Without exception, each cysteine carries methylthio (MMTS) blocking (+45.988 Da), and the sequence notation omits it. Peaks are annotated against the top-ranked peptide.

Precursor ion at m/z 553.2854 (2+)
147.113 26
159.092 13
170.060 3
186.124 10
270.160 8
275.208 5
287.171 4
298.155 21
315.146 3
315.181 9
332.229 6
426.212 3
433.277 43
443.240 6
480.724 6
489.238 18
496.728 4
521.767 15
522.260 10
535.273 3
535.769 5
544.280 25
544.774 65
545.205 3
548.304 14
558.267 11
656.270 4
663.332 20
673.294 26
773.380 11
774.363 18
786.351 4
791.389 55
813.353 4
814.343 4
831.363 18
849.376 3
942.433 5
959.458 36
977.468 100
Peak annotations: y1 +K 147.113, y2 +K 275.208, y3 +G 332.229, y4 +T 433.277, y5 +D 548.304, y6 +D 663.332, y7 +Q 791.389, y8 +W 977.468, y8++ 489.238, b2 +KW 315.181, b3 +Q 443.240, b4 +D 558.267, b5 +D 673.294, b7 +TG 831.363, b8 +K 959.458, y7-H2O 773.380, y7-NH3 774.363, y8-NH3++ 480.724, b2-NH3 298.155, b3-NH3 426.212, b5-NH3 656.270, b7-H2O 813.353, b7-NH3 814.343, b8-NH3 942.433, prec-H2O++ 544.280, prec-NH3++ 544.774, int(GK) 186.124, int(TGK) 287.171, int(WQ) 315.146, immonium W 159.092
Plausible peptides:
  KWQDDTGKK [very high]
Elemental formula: C48H76N14O16; Matched intensity: 91%; Bonds covered: 8 of 8; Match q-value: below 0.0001; Protein: Large ribosomal subunit protein uL3 (Rpl3, P27659); Location: 136-144; Precursor neutral mass: 1104.556 Da

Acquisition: This one is from Mus musculus. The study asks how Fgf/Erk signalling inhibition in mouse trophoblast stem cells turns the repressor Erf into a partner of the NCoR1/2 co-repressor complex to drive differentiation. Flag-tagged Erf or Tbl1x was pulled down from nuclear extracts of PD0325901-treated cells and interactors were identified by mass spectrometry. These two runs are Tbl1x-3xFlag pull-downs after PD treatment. Sample details: strain: TSGFP trophoblast stem cell line; material: trophoblast stem cells; genotype: Tbl1x-3xFlag overexpression; treatment: PD0325901; dose: 3 µM; extract: anti-FLAG co-immunoprecipitation of nuclear extract, on-bead digest; method: Orbitrap Fusion Lumos. The protein sample was treated with trypsin for digestion. Tandem mass spectra were obtained by HCD.